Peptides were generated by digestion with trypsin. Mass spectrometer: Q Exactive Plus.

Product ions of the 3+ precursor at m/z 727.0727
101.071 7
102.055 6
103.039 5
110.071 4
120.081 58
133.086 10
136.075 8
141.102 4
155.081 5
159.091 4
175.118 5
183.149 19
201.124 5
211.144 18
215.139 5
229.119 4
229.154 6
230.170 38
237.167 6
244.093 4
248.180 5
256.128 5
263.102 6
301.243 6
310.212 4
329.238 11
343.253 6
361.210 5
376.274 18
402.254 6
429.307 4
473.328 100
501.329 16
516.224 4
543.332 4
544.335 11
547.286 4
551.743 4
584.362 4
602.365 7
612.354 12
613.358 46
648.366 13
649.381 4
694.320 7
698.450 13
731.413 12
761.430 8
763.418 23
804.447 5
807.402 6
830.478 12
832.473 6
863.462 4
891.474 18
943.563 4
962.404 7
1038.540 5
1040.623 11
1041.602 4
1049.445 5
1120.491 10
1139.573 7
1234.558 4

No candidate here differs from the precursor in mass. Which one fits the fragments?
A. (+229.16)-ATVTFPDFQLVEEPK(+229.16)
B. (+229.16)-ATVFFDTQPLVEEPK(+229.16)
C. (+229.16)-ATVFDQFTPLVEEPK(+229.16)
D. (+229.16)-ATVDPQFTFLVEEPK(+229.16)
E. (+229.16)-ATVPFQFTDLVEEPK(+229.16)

Answer: C
Matching the b and y ions to the spectrum gives 9 for A, 11 for B, 13 for C, 9 for D and 9 for E.

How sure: firm
Identified fragments: imm Q (101.071) | imm E (102.055) | imm F (120.081) | internal PL-28 (183.149) | internal TV (201.124) | internal PL (211.144) | internal VE (229.119) | intact tag (230.170) | y2^2 (237.167) | internal DQ (244.093) | internal FD (263.102) | internal PLV (310.212) | y1 (376.274) | b2 (402.254) | y2 (473.328) | b3 (501.329) | y3-18 (584.362) | y3 (602.365) | y4 (731.413) | b5 (763.418) | y5 (830.478) | b6 (891.474) | y6 (943.563) | b7 (1038.540) | y7 (1040.623)